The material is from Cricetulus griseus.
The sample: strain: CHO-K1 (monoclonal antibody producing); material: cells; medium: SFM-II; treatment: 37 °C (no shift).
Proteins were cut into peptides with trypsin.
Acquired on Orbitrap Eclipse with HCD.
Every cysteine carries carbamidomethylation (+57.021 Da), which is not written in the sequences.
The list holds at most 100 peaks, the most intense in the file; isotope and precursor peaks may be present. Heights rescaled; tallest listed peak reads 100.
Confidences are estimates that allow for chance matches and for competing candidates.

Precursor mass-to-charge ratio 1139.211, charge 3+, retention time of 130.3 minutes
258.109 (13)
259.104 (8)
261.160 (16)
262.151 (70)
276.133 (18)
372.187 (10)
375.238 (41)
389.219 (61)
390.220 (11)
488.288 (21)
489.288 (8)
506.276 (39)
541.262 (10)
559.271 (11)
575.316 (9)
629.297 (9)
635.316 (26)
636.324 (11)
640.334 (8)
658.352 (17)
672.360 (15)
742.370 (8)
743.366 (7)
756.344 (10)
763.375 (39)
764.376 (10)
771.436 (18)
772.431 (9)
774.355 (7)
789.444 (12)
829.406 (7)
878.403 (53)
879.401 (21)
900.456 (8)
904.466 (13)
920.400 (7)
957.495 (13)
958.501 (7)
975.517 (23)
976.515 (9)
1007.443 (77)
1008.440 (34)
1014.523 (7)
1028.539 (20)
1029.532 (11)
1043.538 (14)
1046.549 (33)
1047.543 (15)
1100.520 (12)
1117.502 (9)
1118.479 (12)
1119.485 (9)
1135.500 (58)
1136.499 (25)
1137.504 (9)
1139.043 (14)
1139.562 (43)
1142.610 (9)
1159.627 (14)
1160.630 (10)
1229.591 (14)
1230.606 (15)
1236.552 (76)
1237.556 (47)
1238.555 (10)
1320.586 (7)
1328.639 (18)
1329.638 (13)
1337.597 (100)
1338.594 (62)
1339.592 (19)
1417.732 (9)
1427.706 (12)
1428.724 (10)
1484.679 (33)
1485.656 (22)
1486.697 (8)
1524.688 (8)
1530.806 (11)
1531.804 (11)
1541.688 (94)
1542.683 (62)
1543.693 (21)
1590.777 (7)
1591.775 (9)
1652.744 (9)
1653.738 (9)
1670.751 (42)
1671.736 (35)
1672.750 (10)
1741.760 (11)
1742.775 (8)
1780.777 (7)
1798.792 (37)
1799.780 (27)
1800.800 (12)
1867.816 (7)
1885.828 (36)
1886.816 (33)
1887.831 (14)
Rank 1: LFQVSTLDAALSGNLSGAEGFTTQEDQEMLSR
Chance of being right: 99%
Alternatives: none found
Modifications: none
Formula: C145H231N39O54S
Bonds covered: 26 of 31
From protein: DNA replication licensing factor MCM5 (Mcm5, A0A9J7FTT2)
Protein's organism: Cricetulus griseus
Matched peaks: 1337.60 is y11, 1541.69 is y13, 1007.44 is y8, 1236.55 is y10, 262.15 is y2, 1338.59 is y11 iso1, 1542.68 is y13 iso1, 389.22 is b3, 1135.50 is y9, 878.40 is y7, 1237.56 is y10 iso1, 1670.75 is y14, 375.24 is y3, 763.38 is y6, 506.28 is y4, 1798.79 is y16, 1885.83 is y17, 1008.44 is y8 iso1, 1046.55 is b10, 1484.68 is y12, 1886.82 is y17 iso1, 1799.78 is y16 iso1, 635.32 is y5, 1136.50 is y9 iso1, 975.52 is b9, 1543.69 is y13 iso2, 488.29 is b4, 879.40 is y7 iso1, 1028.54 is b10-18, 1339.59 is y11 iso2, 276.13 is int(FQ), 771.44 is b7-18, 658.35 is b6-18, 261.16 is b2, 1047.54 is b10 iso1, 1159.63 is b11, 1887.83 is y17 iso2, 904.47 is b8, 258.11 is int(QE), 957.50 is b9-18, 789.44 is b7, 1118.48 is y9-17, 1531.80 is b15 iso1, 1741.76 is y15, 1530.81 is b15, 636.32 is y5 iso1, 390.22 is b3 iso1, 1238.56 is y10 iso2, 1160.63 is b11 iso1, 372.19 is b3-17, 764.38 is y6 iso1, 1117.50 is y9-18, 575.32 is b5, 1119.49 is y9-17 iso1, 1653.74 is y14-18 iso1, 1137.50 is y9 iso2, 1142.61 is b11-17, 976.52 is b9 iso1, 1652.74 is y14-18, 1417.73 is b14, 259.10 is int(SGN), 1742.78 is y15 iso1, 489.29 is b4 iso1, 958.50 is b9-18 iso1, 1780.78 is y16-18, 1867.82 is y17-18, 1320.59 is y11-17